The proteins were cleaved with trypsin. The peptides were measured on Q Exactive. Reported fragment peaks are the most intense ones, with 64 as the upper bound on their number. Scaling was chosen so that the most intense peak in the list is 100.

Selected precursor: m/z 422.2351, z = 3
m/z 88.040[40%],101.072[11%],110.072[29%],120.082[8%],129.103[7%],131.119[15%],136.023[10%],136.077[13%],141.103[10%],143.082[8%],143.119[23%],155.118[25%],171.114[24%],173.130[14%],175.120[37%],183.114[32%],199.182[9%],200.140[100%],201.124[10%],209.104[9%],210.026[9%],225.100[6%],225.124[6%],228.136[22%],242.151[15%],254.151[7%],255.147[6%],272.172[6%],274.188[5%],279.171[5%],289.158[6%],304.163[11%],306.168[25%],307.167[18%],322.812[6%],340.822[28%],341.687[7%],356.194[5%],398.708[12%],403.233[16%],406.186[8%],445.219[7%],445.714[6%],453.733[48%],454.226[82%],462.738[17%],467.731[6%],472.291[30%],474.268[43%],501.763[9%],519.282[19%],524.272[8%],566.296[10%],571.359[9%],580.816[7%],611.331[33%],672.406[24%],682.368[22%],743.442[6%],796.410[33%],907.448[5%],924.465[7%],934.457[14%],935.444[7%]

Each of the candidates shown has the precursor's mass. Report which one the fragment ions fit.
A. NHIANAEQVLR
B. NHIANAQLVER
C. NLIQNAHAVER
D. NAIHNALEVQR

Answer: C (NLIQNAHAVER).

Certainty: 99%
Labelled peaks: 101.07 (imm Q), 110.07 (imm H), 143.12 (internal AV-CO), 171.11 (internal AV), 175.12 (y1), 200.14 (a2), 209.10 (internal AH), 228.14 (b2), 242.15 (internal IQ), 304.16 (y2), 306.17 (y5 2+), 341.69 (y6 2+), 356.19 (internal IQN), 398.71 (y7 2+), 403.23 (y3), 453.73 (y8-H2O 2+), 454.23 (y8-NH3 2+), 462.74 (y8 2+), 474.27 (y4), 519.28 (y9 2+), 566.30 (b5-NH3), 611.33 (y5), 682.37 (y6), 796.41 (y7), 907.45 (y8-NH3), 924.47 (y8)